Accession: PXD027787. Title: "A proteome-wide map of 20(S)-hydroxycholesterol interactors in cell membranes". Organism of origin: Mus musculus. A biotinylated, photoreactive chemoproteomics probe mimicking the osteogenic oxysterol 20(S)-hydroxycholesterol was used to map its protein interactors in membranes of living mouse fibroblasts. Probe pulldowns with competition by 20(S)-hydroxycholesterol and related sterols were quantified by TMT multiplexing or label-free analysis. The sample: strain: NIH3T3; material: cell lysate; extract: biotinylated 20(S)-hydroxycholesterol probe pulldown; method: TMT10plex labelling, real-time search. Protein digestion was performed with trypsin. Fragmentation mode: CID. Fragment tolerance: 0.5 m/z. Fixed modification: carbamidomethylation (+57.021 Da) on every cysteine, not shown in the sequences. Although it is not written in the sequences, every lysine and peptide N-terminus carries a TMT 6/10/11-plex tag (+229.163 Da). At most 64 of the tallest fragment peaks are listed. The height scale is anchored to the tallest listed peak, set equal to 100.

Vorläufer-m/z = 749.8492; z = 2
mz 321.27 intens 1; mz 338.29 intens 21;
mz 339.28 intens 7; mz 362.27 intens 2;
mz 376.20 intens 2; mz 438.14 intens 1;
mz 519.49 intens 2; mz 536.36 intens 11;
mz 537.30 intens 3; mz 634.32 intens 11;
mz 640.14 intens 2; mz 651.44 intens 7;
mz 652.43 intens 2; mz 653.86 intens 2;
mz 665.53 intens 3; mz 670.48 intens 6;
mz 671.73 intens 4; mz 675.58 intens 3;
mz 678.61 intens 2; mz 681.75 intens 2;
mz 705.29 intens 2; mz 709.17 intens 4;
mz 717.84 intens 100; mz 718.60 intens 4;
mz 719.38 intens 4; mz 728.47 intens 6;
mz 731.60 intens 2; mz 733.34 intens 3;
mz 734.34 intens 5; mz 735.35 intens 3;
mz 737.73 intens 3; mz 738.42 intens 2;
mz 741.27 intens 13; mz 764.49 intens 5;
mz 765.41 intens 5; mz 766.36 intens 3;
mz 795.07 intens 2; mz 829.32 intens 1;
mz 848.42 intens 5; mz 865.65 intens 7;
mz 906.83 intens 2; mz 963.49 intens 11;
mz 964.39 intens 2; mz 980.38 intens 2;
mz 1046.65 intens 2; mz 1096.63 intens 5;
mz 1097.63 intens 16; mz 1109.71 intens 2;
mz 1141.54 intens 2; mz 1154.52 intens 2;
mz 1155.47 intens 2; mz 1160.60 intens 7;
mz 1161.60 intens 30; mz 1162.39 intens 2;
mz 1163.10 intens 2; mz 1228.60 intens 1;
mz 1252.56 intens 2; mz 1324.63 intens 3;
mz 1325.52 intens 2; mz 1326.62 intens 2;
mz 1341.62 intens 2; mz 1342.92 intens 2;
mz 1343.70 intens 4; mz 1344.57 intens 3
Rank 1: CEDVDDCK, probability 99%
Modified residues: only the fixed ones | Formula: C54[13C]8H101N13[15N]2O23S2 | Precursor error: -0.5 ppm | Intensity explained: 14% | Cleavages seen: 5 of 7 | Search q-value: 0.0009 | Observed mass: 1497.684 Da | Order taken from the database: C1-E2, C7-K8
Assignments:
- y2, 536.36
- y3, 651.44
- y6, 980.38
- b3, 634.32
- b4, 733.34
- b6, 963.49
- y2 isotope, 537.30
- y3 isotope, 652.43
- b6 isotope, 964.39